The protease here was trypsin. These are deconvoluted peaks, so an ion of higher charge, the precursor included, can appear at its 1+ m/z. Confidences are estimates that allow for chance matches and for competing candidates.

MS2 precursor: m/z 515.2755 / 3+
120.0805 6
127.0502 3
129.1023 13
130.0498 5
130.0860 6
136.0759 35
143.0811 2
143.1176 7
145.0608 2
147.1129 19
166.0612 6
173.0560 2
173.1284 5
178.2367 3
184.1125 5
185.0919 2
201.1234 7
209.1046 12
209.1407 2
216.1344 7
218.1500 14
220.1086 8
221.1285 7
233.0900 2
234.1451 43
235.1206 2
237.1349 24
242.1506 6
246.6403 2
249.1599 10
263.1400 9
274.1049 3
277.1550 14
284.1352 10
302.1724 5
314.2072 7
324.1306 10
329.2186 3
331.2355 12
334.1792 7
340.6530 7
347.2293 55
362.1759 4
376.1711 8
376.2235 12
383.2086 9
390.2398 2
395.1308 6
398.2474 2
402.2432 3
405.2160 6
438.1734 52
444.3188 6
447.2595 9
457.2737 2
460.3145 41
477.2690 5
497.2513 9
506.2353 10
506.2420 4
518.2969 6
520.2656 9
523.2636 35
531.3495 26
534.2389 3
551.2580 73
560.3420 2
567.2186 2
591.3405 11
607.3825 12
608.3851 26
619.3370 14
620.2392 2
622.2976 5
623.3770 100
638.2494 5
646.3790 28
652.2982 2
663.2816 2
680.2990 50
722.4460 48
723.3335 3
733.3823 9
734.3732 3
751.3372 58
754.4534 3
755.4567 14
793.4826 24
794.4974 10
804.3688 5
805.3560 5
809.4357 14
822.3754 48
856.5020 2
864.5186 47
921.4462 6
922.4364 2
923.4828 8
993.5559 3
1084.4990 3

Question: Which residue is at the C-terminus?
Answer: Lysine, i.e. K.

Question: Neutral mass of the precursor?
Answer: 1542.805 Da [(m/z − 1.00728) × 3].

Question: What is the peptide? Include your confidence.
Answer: AHDNIEAAVYILSK [99%]

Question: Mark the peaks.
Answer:
| m/z | ion |
|---|---|
| 129.1023 | y1-H2O |
| 130.0860 | y1-NH3 |
| 136.0759 | Imm-Y |
| 143.0811 | internal AA |
| 147.1129 | y1 |
| 173.1284 | internal LS-CO |
| 201.1234 | internal LS |
| 209.1046 | b2 |
| 216.1344 | y2-H2O |
| 234.1451 | y2 |
| 242.1506 | internal AAV |
| 249.1599 | internal YI-CO |
| 263.1400 | internal VY |
| 277.1550 | internal YI |
| 314.2072 | internal ILS |
| 324.1306 | b3 |
| 329.2186 | y3-H2O |
| 334.1792 | internal AVY |
| 340.6530 | b6^2 |
| 347.2293 | y3 |
| 376.1711 | b7^2 |
| 376.2235 | internal VYI |
| 390.2398 | internal YIL |
| 405.2160 | internal AAVY |
| 438.1734 | b4 |
| 447.2595 | internal AVYI |
| 460.3145 | y4 |
| 477.2690 | internal YILS |
| 523.2636 | a5 |
| 551.2580 | b5 |
| 623.3770 | y5 |
| 680.2990 | b6 |
| 722.4460 | y6 |
| 751.3372 | b7 |
| 793.4826 | y7 |
| 804.3688 | b8-H2O |
| 805.3560 | b8-NH3 |
| 822.3754 | b8 |
| 864.5186 | y8 |
| 921.4462 | b9 |
| 993.5559 | y9 |
| 1084.4990 | b10 |

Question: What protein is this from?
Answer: Elongation factor Tu (LOC113491704, A0A7E5V8K9, Trichoplusia ni), residues 349 to 362.

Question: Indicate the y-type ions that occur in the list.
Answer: y1, y2, y3, y4, y5, y6, y7, y8 and y9.

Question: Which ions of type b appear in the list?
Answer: b2, b3, b4, b5, b6, b7, b8, b9 and b10.